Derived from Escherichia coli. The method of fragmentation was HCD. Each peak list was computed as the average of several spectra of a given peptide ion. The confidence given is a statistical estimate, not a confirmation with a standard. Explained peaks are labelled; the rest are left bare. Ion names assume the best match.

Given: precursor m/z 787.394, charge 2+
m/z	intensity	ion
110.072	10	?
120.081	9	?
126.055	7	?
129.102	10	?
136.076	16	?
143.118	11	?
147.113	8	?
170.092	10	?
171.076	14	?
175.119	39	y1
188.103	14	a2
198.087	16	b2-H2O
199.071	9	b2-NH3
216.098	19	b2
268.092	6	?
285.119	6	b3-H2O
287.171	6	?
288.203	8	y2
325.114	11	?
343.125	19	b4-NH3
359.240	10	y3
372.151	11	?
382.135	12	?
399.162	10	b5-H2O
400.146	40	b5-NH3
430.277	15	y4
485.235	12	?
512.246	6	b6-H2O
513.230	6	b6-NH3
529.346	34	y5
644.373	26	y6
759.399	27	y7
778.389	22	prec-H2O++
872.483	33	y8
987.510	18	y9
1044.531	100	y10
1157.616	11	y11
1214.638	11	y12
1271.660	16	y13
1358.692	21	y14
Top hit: QSSGGIGDIDDVAALR - 99%
Elemental formula: C64H108N20O26
Monoisotopic mass: 1572.7744 Da
Cleavages seen: 14 of 15
Source protein: 1-(5-phosphoribosyl)-5-[(5-phosphoribosylamino)methylideneamino] imidazole-4-carboxamide isomerase (hisA, P10371)
Protein positions: 200-215